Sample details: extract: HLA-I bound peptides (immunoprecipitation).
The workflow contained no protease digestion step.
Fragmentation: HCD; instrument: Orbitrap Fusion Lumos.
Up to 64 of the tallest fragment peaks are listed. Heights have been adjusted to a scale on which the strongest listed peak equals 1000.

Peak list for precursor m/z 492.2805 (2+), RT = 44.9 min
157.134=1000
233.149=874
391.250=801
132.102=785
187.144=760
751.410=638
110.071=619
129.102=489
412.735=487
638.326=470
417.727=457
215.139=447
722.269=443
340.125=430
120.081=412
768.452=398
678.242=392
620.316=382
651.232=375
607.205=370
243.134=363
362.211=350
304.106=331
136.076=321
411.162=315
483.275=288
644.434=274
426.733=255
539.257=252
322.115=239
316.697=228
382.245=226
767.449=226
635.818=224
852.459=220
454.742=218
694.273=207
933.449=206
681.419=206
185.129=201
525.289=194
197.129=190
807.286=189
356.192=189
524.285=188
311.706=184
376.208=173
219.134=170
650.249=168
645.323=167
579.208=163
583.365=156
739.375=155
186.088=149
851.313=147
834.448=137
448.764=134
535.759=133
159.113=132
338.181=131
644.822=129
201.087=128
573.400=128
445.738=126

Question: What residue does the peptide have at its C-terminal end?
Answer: L/I, leucine or isoleucine.

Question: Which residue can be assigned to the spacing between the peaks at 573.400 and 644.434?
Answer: Spacing 71.034 -> alanine (A), residue mass 71.037.

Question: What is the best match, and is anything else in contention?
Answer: SDHAKVLTL [99%]

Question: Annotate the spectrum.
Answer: y1 132.102, y2 233.149, y5 573.400, y6 644.434, y7++ 391.250, y8++ 448.764, b3 340.125, b4 411.162, b5 539.257, b6 638.326, b7 751.410, b7++ 376.208, b8 852.459, b8++ 426.733, y2-H2O 215.139, y7-H2O++ 382.245, b3-H2O 322.115, b6-H2O 620.316, b8-H2O 834.448, b8-H2O++ 417.727, precursor-H2O++ 483.275, Imm-H 110.071